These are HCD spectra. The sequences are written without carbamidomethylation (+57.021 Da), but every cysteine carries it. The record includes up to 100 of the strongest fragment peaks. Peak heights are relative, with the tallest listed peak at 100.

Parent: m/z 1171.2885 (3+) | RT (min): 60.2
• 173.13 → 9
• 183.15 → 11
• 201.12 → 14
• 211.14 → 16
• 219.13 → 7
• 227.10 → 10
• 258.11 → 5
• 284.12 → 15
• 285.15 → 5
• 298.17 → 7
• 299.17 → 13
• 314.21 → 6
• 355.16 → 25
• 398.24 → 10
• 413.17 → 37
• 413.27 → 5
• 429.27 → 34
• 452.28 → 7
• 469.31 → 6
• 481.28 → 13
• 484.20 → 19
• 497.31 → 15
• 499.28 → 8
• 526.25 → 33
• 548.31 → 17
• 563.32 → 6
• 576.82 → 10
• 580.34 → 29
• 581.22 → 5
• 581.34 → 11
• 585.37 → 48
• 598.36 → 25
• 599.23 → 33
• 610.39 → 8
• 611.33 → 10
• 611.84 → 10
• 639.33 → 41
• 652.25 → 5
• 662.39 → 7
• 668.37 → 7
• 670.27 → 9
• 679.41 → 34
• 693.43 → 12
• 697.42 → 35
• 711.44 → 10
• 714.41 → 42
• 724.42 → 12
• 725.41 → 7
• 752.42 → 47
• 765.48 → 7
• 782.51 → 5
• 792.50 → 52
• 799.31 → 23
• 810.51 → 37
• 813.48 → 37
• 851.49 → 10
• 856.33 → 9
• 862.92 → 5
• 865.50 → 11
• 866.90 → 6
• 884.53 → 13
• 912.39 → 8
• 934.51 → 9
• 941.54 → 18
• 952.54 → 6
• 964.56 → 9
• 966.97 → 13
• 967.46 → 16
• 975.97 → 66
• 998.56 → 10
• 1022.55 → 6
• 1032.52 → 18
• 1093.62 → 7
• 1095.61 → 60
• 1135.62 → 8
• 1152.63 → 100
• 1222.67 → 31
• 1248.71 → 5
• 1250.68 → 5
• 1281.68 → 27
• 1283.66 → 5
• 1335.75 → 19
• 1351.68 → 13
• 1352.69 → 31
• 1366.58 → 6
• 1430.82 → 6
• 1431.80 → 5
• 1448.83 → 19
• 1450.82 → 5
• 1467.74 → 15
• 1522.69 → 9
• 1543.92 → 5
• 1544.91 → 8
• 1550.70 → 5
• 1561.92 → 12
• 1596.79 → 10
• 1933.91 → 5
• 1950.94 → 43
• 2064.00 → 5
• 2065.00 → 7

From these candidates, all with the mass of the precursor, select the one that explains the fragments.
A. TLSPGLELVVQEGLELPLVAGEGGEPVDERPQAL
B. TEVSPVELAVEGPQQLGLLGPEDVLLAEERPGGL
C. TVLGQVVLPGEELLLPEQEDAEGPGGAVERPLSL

Answer: C
How many b and y ions does each candidate match? 0 for A, 0 for B and 32 for C.

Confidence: 99%
Fragment matches: 219.13 = y2; 429.27 = y4; 585.37 = y5; 714.41 = y6; 813.48 = y7; 884.53 = y8; 941.54 = y9; 998.56 = y10; 1095.61 = y11; 548.31 = y11^2+; 1152.63 = y12; 576.82 = y12^2+; 1281.68 = y13; 1467.74 = y15; 1596.79 = y16; 862.92 = y17^2+; 1950.94 = y19; 975.97 = y19^2+; 2064.00 = y20; 1032.52 = y20^2+; 1351.68 = y26^2+; 201.12 = b2; 314.21 = b3; 499.28 = b5; 598.36 = b6; 697.42 = b7; 810.51 = b8; 1093.62 = b11; 1222.67 = b12; 1335.75 = b13; 1448.83 = b14; 1561.92 = b15; 398.24 = y7-18^2+; 1135.62 = y12-17; 1933.91 = y19-17; 966.97 = y19-18^2+; 967.46 = y19-17^2+; 481.28 = b5-18; 580.34 = b6-18; 679.41 = b7-18; 792.50 = b8-18; 1430.82 = b14-18; 1431.80 = b14-17; 1543.92 = b15-18; 173.13 = a2; 782.51 = a8; 183.15 = int LP-28; 211.14 = int LP; 227.10 = int PE; 258.11 = int EQ; 284.12 = int PGE; 285.15 = int GQV; 298.17 = int PLS; 299.17 = int LGQ; 355.16 = int PEQ; 413.17 = int PGEE; 484.20 = int PEQE; 526.25 = int PGEEL; 599.23 = int PEQED; 639.33 = int PGEELL; 670.27 = int PEQEDA; 1544.91 = b15-18 13C; 2065.00 = y20 13C